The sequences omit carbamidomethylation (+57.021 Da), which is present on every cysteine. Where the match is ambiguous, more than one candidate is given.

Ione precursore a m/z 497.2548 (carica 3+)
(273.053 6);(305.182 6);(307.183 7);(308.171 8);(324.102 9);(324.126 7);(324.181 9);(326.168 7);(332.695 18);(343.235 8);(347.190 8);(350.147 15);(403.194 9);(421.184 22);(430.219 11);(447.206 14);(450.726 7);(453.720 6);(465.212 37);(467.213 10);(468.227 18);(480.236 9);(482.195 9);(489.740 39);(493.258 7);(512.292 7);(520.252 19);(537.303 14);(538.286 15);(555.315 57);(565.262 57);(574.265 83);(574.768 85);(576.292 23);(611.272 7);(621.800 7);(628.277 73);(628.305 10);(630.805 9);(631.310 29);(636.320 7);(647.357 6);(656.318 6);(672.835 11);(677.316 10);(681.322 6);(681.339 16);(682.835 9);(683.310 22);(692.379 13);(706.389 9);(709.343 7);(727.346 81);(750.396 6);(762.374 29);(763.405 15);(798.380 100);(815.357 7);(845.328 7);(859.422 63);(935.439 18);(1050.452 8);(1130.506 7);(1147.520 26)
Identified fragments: 305.182 (y3+); 465.212 (y4+); 628.277 (y5+); 727.346 (y6+); 798.380 (y7+); 935.439 (y8+); 468.227 (y8++); 1147.520 (y10+); 574.265 (y10++); 630.805 (y11++); 681.322 (y12++); 343.235 (b3+); 555.315 (b5+); 692.379 (b6+); 763.405 (b7+); 621.800 (b11++); 447.206 (y4-H2O+); 709.343 (y6-H2O+); 1130.506 (y10-NH3+); 565.262 (y10-H2O++); 537.303 (b5-H2O+); 538.286 (b5-NH3+); 308.171 (internal HAV); 324.102 (internal YC); 350.147 (internal PDH); 421.184 (internal PDHA); 520.252 (internal PDHAV); 683.310 (internal PDHAVY); 574.768 (y10++ isotope)
First choice: KTLPDHAVYCGTK - very strong
PTMs: only the fixed ones; Monoisotopic mass: 1488.7395 Da; Bond coverage: 10 of 12; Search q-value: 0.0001; Measured neutral mass: 1488.743 Da; Residues the ladder does not order: P4-D5, T12-K13

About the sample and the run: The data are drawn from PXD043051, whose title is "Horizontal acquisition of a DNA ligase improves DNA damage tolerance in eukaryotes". This sample is of Adineta vaga origin. Proteolysis: trypsin. The instrument was timsTOF Pro.